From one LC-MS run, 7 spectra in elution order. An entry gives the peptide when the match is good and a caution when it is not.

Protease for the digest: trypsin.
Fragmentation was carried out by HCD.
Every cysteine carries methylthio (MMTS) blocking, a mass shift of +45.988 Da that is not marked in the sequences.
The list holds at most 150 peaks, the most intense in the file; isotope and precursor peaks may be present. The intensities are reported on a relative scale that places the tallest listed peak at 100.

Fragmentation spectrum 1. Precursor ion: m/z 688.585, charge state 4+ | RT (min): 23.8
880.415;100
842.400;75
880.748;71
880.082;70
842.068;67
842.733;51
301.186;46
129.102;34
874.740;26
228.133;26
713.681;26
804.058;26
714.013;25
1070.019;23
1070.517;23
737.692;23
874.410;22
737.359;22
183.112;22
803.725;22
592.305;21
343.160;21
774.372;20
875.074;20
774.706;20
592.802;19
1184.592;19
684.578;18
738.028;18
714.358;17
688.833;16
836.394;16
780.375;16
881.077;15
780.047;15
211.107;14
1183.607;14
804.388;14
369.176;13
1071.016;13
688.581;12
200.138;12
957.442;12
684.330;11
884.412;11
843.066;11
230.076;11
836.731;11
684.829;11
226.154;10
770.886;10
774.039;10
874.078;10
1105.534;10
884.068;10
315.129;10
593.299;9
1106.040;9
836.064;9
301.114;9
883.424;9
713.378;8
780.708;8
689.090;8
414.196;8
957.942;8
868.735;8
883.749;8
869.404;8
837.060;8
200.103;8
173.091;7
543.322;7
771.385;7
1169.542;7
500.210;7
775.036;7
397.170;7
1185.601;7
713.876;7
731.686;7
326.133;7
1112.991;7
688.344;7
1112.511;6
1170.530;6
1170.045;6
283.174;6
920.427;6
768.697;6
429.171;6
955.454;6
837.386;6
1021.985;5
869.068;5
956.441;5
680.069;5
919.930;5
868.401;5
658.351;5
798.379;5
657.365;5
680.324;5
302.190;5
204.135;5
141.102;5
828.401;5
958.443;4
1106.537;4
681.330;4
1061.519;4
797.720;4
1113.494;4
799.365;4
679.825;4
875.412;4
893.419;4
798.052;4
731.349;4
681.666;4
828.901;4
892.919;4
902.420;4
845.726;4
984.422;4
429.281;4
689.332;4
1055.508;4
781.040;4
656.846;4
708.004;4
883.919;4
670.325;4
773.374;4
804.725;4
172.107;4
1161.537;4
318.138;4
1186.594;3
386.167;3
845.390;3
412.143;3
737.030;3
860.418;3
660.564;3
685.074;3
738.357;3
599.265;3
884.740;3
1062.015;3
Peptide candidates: {"LNDAQAPKEEDN[Deamidated]NKPGKEDNNKPGK": "75%", "LNDAQAPKEEDNN[Deamidated]KPGKEDNNKPGK": "20%"}
Localization is not certain.
Neutral mass: 2750.311 Da
Interpreted peaks (top candidate):
129.10: y1-H2O
172.11: internal-AQ-CO
200.10: internal-AQ
200.14: a2
204.14: y2
211.11: b2-NH3
226.15: internal-PK
228.13: b2
230.08: internal-ND
283.17: y3-H2O
301.11: internal-NDA
301.19: y3
302.19: y3 M+1
315.13: internal-DAQ
326.13: b3-NH3
343.16: b3
386.17: internal-DAQA
397.17: b4-NH3
414.20: b4
429.17: internal-NDAQ
429.28: y4
543.32: y5
592.31: y11 2+
592.80: y11 2+ M+1
593.30: y11 2+ M+2
599.27: internal-PKEED
657.37: y6
684.33: parent-NH3 4+
684.58: parent-NH3 4+ M+1
684.83: parent-NH3 4+ M+2
685.07: parent-NH3 4+ M+3
688.58: parent 4+
688.83: parent 4+ M+1
689.09: parent 4+ M+2
713.38: y13 2+
713.68: y19 3+
713.88: y13 2+ M+1
714.01: y19 3+ M+1
737.36: y20 3+
737.69: y20 3+ M+1
738.03: y20 3+ M+2
738.36: y20 3+ M+3
770.89: y14 2+
771.39: y14 2+ M+1
780.05: y21 3+
780.38: y21 3+ M+1
780.71: y21 3+ M+2
781.04: y21 3+ M+3
803.73: y22 3+
804.06: y22 3+ M+1
804.39: y22 3+ M+2
804.73: y22 3+ M+3
828.40: y15 2+
828.90: y15 2+ M+1
842.07: y23 3+
842.40: y23 3+ M+1
842.73: y23 3+ M+2
843.07: y23 3+ M+3
880.08: y24 3+
880.42: y24 3+ M+1
880.75: y24 3+ M+2
881.08: y24 3+ M+3
883.42: y8-H2O
892.92: y16 2+
893.42: y16 2+ M+1
957.44: y17 2+
957.94: y17 2+ M+1
958.44: y17 2+ M+2
1070.02: y19 2+
1070.52: y19 2+ M+1
1071.02: y19 2+ M+2
1105.53: y20 2+
1106.04: y20 2+ M+1
1106.54: y20 2+ M+2
1183.61: y11

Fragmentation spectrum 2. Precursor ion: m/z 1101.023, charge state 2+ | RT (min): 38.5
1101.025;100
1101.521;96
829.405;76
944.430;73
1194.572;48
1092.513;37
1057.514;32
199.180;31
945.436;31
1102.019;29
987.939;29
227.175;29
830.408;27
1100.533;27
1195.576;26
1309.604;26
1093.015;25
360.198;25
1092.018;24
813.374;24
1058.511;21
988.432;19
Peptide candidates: {"IIYADNTTN[Deamidated]HLDGQFHGQR": "85%", "IIYADN[Deamidated]TTNHLDGQFHGQR": "5%"}
Localization is not certain.
PTMs: deamidation on N9; Share of listed intensity explained: 97%; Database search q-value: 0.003; Neutral mass: 2200.031 Da; Residues the ladder does not order: Y3-D5, N6-T8, G13-H16, G17-R19
Interpreted peaks (top candidate):
199.18: a2
227.18: b2
360.20: y3
813.37: y14 2+
829.41: y7
830.41: y7 M+1
944.43: y8
945.44: y8 M+1
987.94: y17 2+
988.43: y17 2+ M+1
1057.51: y9
1058.51: y9 M+1
1092.02: parent-H2O 2+
1092.51: parent-NH3 2+
1093.02: parent-NH3 2+ M+1
1101.03: parent 2+
1101.52: parent 2+ M+1
1102.02: parent 2+ M+2
1194.57: y10
1195.58: y10 M+1
1309.60: y11

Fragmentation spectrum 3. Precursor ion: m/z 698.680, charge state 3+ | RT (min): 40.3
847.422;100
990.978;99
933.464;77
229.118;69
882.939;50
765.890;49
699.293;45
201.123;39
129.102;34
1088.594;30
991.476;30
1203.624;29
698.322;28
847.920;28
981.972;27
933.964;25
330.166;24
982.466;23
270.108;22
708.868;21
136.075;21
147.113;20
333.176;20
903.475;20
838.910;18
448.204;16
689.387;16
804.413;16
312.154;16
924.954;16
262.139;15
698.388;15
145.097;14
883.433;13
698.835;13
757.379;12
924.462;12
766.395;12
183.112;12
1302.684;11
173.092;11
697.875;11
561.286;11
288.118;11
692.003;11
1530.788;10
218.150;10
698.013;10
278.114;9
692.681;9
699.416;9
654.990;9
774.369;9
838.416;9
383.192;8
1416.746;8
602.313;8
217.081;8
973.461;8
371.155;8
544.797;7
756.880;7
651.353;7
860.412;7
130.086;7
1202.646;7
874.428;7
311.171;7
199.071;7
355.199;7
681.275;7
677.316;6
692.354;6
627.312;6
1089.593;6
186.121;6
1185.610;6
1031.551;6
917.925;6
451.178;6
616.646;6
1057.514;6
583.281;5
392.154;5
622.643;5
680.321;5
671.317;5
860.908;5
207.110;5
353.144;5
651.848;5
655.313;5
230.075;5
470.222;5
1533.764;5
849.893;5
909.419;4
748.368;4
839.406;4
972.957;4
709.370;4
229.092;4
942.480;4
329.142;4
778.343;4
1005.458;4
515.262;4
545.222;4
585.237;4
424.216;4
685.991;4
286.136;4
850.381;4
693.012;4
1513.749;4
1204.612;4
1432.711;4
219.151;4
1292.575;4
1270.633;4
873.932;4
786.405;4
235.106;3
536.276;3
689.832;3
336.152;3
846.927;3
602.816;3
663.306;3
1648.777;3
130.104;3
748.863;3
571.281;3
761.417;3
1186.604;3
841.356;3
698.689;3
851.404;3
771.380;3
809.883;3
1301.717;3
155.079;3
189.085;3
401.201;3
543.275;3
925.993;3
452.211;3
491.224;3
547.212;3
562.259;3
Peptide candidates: {"IDTAYNNVN[Deamidated]GKVDKLDADK": "99%"}
PTMs: deamidation on N9; Share of listed intensity explained: 73%; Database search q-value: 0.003; Neutral mass: 2093.018 Da; Residues the ladder does not order: G10-K11
Interpreted peaks:
129.10: y1-H2O
130.09: y1-NH3
130.10: y1-H2O M+1
136.08: immonium Y
145.10: internal-TA-CO
147.11: y1
173.09: internal-TA
189.09: internal-DT-CO
199.07: internal-DT-H2O
201.12: a2
207.11: internal-AY-CO
217.08: internal-DT
229.09: internal-NN
229.12: b2
235.11: internal-AY
262.14: y2
270.11: internal-DTA-H2O
278.11: internal-YN
288.12: internal-DTA
312.15: b3-H2O
329.14: internal-NVN[Deamidated]
330.17: b3
333.18: y3
336.15: internal-TAY
383.19: b4-H2O
392.15: internal-YNN
401.20: b4
448.20: y4
451.18: internal-DTAY
491.22: internal-YNNV
543.28: y5-H2O
544.80: y10 2+
561.29: y5
602.31: y11 2+
602.82: y11 2+ M+1
622.64: y17 3+
689.39: y6
692.68: parent-H2O 3+
693.01: parent-H2O 3+ M+1
708.87: y13 2+
709.37: y13 2+ M+1
756.88: y14-H2O 2+
757.38: y14-NH3 2+
765.89: y14 2+
766.40: y14 2+ M+1
786.41: y7-H2O
804.41: y7
838.42: y15-H2O 2+
838.91: y15-NH3 2+
839.41: y15-NH3 2+ M+1
847.42: y15 2+
847.92: y15 2+ M+1
873.93: y16-H2O 2+
874.43: y16-NH3 2+
882.94: y16 2+
883.43: y16 2+ M+1
903.48: y8
924.46: y17-H2O 2+
924.95: y17-NH3 2+
933.46: y17 2+
933.96: y17 2+ M+1
981.97: y18-H2O 2+
982.47: y18-H2O 2+ M+1
990.98: y18 2+
991.48: y18 2+ M+1
1088.59: y10
1089.59: y10 M+1
1185.61: y11-H2O
1186.60: y11-H2O M+1
1203.62: y11
1302.68: y12
1416.75: y13
1513.75: y14-NH3
1530.79: y14
1533.76: b14

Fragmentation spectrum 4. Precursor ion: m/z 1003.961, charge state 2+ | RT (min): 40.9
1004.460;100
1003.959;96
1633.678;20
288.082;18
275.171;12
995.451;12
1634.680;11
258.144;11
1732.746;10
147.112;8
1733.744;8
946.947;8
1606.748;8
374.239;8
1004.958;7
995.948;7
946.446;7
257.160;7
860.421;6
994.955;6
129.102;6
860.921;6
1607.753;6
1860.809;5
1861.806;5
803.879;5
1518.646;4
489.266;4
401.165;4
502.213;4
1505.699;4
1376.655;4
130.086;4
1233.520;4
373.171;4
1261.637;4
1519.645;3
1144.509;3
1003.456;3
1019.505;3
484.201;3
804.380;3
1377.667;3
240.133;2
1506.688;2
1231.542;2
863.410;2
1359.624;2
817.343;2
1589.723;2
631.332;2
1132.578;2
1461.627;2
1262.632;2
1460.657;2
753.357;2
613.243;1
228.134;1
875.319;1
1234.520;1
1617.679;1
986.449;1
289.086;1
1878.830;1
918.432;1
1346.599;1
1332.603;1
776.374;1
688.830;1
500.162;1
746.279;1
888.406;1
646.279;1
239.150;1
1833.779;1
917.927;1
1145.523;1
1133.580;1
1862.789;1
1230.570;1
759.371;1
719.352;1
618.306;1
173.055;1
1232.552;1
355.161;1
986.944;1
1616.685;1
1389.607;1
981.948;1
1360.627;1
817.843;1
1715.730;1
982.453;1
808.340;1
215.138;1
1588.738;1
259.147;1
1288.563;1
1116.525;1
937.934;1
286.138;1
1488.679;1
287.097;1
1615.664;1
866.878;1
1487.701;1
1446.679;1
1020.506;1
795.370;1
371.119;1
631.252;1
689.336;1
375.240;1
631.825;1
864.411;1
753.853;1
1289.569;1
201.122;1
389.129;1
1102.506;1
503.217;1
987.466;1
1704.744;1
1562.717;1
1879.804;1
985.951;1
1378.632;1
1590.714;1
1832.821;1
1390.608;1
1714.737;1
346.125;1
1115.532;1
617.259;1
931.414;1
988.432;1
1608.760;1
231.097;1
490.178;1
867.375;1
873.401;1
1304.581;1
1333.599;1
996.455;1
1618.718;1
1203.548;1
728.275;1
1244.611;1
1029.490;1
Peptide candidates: {"N[Deamidated]GDITEDELRSGTEDVQK": "99%"}
PTMs: deamidation on N1; Share of listed intensity explained: 90%; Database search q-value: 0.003; Neutral mass: 2005.907 Da; Residues the ladder does not order: none
Interpreted peaks:
129.10: y1-H2O
130.09: y1-NH3
147.11: y1
173.06: b2
215.14: internal-IT
228.13: internal-VQ
231.10: internal-TE
257.16: y2-H2O
258.14: y2-NH3
259.15: y2-NH3 M+1
275.17: y2
286.14: internal-GDI
288.08: b3
289.09: b3 M+1
346.13: internal-TED
373.17: a4
374.24: y3
375.24: y3 M+1
401.17: b4
484.20: b5-H2O
489.27: y4
502.21: b5
503.22: b5 M+1
613.24: b6-H2O
618.31: y5
631.25: b6
688.83: y12 2+
689.34: y12 2+ M+1
719.35: y6
728.28: b7-H2O
746.28: b7
753.36: y13 2+
753.85: y13 2+ M+1
776.37: y7
795.37: y14-NH3 2+
803.88: y14 2+
804.38: y14 2+ M+1
808.34: b15-H2O 2+
817.34: b15 2+
817.84: b15 2+ M+1
860.42: y15 2+
860.92: y15 2+ M+1
863.41: y8
864.41: y8 M+1
866.88: b16 2+
867.38: b16 2+ M+1
875.32: b8
917.93: y16 2+
918.43: y16 2+ M+1
937.93: y17-NH3 2+
946.45: y17 2+
946.95: y17 2+ M+1
994.96: parent-H2O 2+
995.45: parent-NH3 2+
995.95: parent-NH3 2+ M+1
996.46: parent-NH3 2+ M+2
1003.96: parent 2+
1004.46: parent 2+ M+1
1004.96: parent 2+ M+2
1019.51: y9
1020.51: y9 M+1
1132.58: y10
1133.58: y10 M+1
1144.51: b10
1203.55: a11
1231.54: b11
1232.55: b11 M+1
1244.61: y11-NH3
1261.64: y11
1262.63: y11 M+1
1288.56: b12
1289.57: b12 M+1
1359.62: y12-NH3
1360.63: y12-NH3 M+1
1376.66: y12
1377.67: y12 M+1
1389.61: b13
1390.61: b13 M+1
1487.70: y13-H2O
1488.68: y13-NH3
1505.70: y13
1518.65: b14
1519.65: b14 M+1
1588.74: y14-H2O
1589.72: y14-NH3
1590.71: y14-NH3 M+1
1606.75: y14
1607.75: y14 M+1
1608.76: y14 M+2
1615.66: b15-H2O
1633.68: b15
1634.68: b15 M+1
1704.74: a16
1714.74: b16-H2O
1715.73: b16-NH3
1732.75: b16
1733.74: b16 M+1
1860.81: b17
1861.81: b17 M+1

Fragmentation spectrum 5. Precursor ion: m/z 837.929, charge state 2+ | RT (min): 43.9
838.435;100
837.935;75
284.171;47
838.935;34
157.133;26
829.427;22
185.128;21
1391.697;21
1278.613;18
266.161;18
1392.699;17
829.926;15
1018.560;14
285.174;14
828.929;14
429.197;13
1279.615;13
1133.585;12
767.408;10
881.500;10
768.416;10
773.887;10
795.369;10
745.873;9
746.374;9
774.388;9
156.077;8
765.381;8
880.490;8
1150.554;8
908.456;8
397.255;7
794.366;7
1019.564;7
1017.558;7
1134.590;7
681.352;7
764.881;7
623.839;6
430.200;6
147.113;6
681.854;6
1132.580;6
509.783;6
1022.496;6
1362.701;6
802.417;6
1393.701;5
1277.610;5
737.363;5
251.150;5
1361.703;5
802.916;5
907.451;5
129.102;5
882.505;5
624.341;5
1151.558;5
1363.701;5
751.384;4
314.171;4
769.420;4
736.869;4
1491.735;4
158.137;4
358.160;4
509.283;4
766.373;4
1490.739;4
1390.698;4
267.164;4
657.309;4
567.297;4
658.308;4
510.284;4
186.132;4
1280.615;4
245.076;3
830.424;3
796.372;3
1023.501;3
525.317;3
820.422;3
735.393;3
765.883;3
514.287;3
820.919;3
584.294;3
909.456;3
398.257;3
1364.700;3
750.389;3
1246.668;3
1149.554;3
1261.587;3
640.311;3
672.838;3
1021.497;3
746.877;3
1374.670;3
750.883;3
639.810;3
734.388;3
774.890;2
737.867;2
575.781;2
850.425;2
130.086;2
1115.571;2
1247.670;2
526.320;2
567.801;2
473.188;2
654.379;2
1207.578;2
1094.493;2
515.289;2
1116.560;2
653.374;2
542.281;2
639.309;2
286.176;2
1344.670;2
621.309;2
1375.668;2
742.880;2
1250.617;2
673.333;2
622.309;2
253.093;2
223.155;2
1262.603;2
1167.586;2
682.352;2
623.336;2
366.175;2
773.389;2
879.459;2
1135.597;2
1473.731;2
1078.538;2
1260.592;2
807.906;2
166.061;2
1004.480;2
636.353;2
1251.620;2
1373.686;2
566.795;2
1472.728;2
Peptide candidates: {"ALEDLDHLN[Deamidated]QQIHK": "95%"}
PTMs: deamidation on N9; Share of listed intensity explained: 78%; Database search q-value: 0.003; Neutral mass: 1673.843 Da; Residues the ladder does not order: none
Interpreted peaks:
129.10: y1-H2O
130.09: y1-NH3
147.11: y1
157.13: a2
158.14: a2 M+1
185.13: b2
186.13: b2 M+1
284.17: y2
285.17: y2 M+1
286.18: y2 M+2
314.17: b3
397.26: y3
398.26: y3 M+1
429.20: b4
430.20: b4 M+1
509.78: y8 2+
510.28: y8 2+ M+1
525.32: y4
526.32: y4 M+1
542.28: b5
567.30: y9 2+
567.80: y9 2+ M+1
575.78: b10 2+
623.84: y10 2+
624.34: y10 2+ M+1
636.35: y5-NH3
639.31: b6-H2O
639.81: b11 2+
640.31: b11 2+ M+1
653.37: y5
657.31: b6
672.84: y11-NH3 2+
681.35: y11 2+
681.85: y11 2+ M+1
682.35: y11 2+ M+2
736.87: y12-H2O 2+
737.36: y12-NH3 2+
737.87: y12-NH3 2+ M+1
745.87: y12 2+
746.37: y12 2+ M+1
746.88: y12 2+ M+2
751.38: y6-NH3
764.88: b13 2+
765.38: b13 2+ M+1
765.88: b13 2+ M+2
794.37: b7
802.42: y13 2+
802.92: y13 2+ M+1
828.93: parent-H2O 2+
829.43: parent-NH3 2+
829.93: parent-NH3 2+ M+1
830.42: parent-NH3 2+ M+2
837.94: parent 2+
838.44: parent 2+ M+1
838.94: parent 2+ M+2
881.50: y7
882.51: y7 M+1
907.45: b8
1004.48: b9-H2O
1018.56: y8
1019.56: y8 M+1
1022.50: b9
1023.50: b9 M+1
1115.57: y9-H2O
1116.56: y9-NH3
1133.59: y9
1134.59: y9 M+1
1135.60: y9 M+2
1150.55: b10
1151.56: b10 M+1
1246.67: y10
1247.67: y10 M+1
1250.62: a11
1251.62: a11 M+1
1260.59: b11-H2O
1261.59: b11-NH3
1278.61: b11
1279.62: b11 M+1
1280.62: b11 M+2
1344.67: y11-NH3
1361.70: y11
1362.70: y11 M+1
1363.70: a12
1364.70: a12 M+1
1373.69: b12-H2O
1374.67: b12-NH3
1375.67: b12-NH3 M+1
1391.70: b12
1392.70: b12 M+1
1393.70: b12 M+2
1472.73: y12-H2O
1473.73: y12-NH3
1490.74: y12
1491.74: y12 M+1

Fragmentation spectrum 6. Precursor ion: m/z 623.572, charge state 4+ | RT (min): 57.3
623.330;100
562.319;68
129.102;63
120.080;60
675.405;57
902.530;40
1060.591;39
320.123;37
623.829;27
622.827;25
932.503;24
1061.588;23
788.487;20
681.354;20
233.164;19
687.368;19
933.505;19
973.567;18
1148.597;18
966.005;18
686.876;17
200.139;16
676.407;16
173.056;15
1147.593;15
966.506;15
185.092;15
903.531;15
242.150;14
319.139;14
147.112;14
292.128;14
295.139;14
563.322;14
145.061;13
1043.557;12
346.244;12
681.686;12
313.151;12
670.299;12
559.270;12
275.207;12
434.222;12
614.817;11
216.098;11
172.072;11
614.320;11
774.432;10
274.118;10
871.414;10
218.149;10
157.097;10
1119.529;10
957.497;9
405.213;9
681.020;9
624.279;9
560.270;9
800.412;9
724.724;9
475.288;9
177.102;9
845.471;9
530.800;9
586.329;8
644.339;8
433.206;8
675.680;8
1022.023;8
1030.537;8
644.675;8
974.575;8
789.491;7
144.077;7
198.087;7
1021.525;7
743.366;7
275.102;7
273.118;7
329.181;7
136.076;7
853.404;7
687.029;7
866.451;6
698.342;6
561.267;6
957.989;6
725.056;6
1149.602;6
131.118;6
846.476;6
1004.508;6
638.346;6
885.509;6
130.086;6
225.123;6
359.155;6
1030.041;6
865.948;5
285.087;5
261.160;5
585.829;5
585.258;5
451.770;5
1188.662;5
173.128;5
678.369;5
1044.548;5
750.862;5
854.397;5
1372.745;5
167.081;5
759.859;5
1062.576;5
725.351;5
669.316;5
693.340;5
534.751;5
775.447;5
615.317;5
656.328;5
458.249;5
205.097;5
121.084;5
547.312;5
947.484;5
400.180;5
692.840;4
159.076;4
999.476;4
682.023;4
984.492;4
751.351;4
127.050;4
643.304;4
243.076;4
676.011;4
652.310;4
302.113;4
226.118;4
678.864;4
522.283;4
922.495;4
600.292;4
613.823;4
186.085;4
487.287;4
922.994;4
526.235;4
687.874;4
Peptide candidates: {"N[Deamidated]GFIQSLKDDPSQSANLLSEAKK": "95%"}
PTMs: deamidation on N1; Share of listed intensity explained: 62%; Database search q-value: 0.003; Neutral mass: 2490.259 Da; Residues the ladder does not order: N1-G2, K8-D9
Interpreted peaks:
120.08: immonium F
121.08: immonium F M+1
129.10: y1-H2O
130.09: y1-NH3
145.06: a2
147.11: y1
157.10: internal-PS-CO
159.08: internal-SA
167.08: internal-PS-H2O
173.06: b2
177.10: internal-GF-CO
185.09: internal-PS
198.09: internal-QS-H2O
200.14: internal-AK
205.10: internal-GF
216.10: internal-QS
233.16: internal-FI-CO
242.15: internal-IQ
261.16: internal-FI
273.12: internal-SAN
275.21: y2
292.13: a3
295.14: internal-PSQ-H2O
302.11: b3-H2O
313.15: internal-PSQ
320.12: b3
329.18: internal-IQS
346.24: y3
359.16: internal-KDD
400.18: internal-PSQS
405.21: a4
433.21: b4
451.77: y8 2+
458.25: y13 3+
475.29: y4
487.29: y9 2+
522.28: y10-NH3 2+
530.80: y10 2+
562.32: y5
563.32: y5 M+1
585.83: y11-H2O 2+
586.33: y11-NH3 2+
600.29: b11-NH3 2+
638.35: y12 2+
643.30: b12-H2O 2+
644.34: y18 3+
644.68: y18 3+ M+1
652.31: b12 2+
675.41: y6
676.41: y6 M+1
678.37: y13-NH3 2+
686.88: y13 2+
687.03: y19 3+
724.72: y20 3+
725.06: y20 3+ M+1
743.37: b7-H2O
750.86: b14-H2O 2+
751.35: b14-NH3 2+
759.86: b14 2+
788.49: y7
789.49: y7 M+1
865.95: y16 2+
866.45: y16 2+ M+1
885.51: y8-NH3
902.53: y8
903.53: y8 M+1
922.50: y17 2+
922.99: y17 2+ M+1
957.50: y18-NH3 2+
966.01: y18 2+
966.51: y18 2+ M+1
973.57: y9
974.58: y9 M+1
1004.51: b9
1021.53: y19-NH3 2+
1022.02: y19-NH3 2+ M+1
1030.04: y19 2+
1030.54: y19 2+ M+1
1043.56: y10-NH3
1060.59: y10
1061.59: y10 M+1
1119.53: b10
1188.66: y11
1372.75: y13

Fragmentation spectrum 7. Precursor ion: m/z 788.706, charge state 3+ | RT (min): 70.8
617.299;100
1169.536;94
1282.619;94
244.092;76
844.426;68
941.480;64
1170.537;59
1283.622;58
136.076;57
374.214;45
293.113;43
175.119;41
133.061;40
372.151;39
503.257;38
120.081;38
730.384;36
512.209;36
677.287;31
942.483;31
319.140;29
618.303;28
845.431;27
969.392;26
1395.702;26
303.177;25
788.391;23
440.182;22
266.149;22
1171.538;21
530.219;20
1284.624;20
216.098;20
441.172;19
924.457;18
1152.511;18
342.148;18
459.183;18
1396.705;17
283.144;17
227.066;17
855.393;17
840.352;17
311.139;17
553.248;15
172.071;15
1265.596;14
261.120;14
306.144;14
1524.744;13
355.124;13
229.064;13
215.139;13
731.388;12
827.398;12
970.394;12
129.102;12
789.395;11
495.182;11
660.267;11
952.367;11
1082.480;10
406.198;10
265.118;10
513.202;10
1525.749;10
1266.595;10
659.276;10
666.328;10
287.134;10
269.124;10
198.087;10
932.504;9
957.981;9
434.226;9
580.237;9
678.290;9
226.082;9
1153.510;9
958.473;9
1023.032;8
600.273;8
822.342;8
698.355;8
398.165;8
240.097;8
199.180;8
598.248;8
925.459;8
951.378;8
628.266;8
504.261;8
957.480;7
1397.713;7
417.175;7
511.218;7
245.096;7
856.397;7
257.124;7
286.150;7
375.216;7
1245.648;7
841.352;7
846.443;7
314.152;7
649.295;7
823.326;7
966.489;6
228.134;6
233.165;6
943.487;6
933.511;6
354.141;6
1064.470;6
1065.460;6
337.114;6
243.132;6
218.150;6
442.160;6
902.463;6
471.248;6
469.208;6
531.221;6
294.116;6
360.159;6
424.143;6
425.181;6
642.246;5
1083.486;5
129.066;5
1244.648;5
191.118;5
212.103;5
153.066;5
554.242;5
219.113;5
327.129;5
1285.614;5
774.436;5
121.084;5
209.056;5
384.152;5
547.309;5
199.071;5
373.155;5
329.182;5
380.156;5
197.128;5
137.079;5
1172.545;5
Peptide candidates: {"DQQSAFYEILN[Ammonia-loss]MPNLNEAQR": "75%"}
Neutral mass: 2363.096 Da
Interpreted peaks:
120.08: immonium F
121.08: immonium F M+1
136.08: immonium Y
137.08: immonium Y M+1
175.12: y1
191.12: internal-AF-CO
212.10: internal-PN
215.14: internal-EI-CO
216.10: a2
219.11: internal-AF
226.08: b2-H2O
227.07: b2-NH3
228.13: internal-NL
229.06: internal-N[Ammonia-loss]M
243.13: internal-EI
244.09: b2
245.10: b2 M+1
257.12: internal-QQ
265.12: internal-YE-CO
269.12: internal-QSA-H2O
283.14: internal-FY-CO
286.15: y2-NH3
287.13: internal-QSA
293.11: internal-YE
294.12: internal-YE M+1
303.18: y2
306.14: internal-SAF
311.14: internal-FY
342.15: internal-LN[Ammonia-loss]M
354.14: b3-H2O
355.12: b3-NH3
372.15: b3
373.16: b3 M+1
374.21: y3
375.22: y3 M+1
406.20: internal-YEI
440.18: internal-FYE
441.17: b4-H2O
442.16: b4-NH3
459.18: b4
469.21: internal-SAFY
503.26: y4
504.26: y4 M+1
511.22: internal-AFYE
512.21: b5-H2O
530.22: b5
531.22: b5 M+1
600.27: y5-NH3
617.30: y5
618.30: y5 M+1
649.30: a6
659.28: b6-H2O
660.27: b6-NH3
677.29: b6
678.29: b6 M+1
698.36: y12 2+
730.38: y6
731.39: y6 M+1
822.34: b7-H2O
823.33: b7-NH3
827.40: y7-NH3
840.35: b7
841.35: b7 M+1
844.43: y7
845.43: y7 M+1
924.46: y8-NH3
925.46: y8-NH3 M+1
941.48: y8
942.48: y8 M+1
943.49: y8 M+2
951.38: b8-H2O
952.37: b8-NH3
969.39: b8
970.39: b8 M+1
1064.47: b9-H2O
1065.46: b9-NH3
1082.48: b9
1083.49: b9 M+1
1152.51: y10-NH3
1153.51: y10-NH3 M+1
1169.54: y10
1170.54: y10 M+1
1171.54: y10 M+2
1172.55: y10 M+3
1265.60: y11-NH3
1266.60: y11-NH3 M+1
1282.62: y11
1283.62: y11 M+1
1284.62: y11 M+2
1395.70: y12
1396.71: y12 M+1
1397.71: y12 M+2
1524.74: y13
1525.75: y13 M+1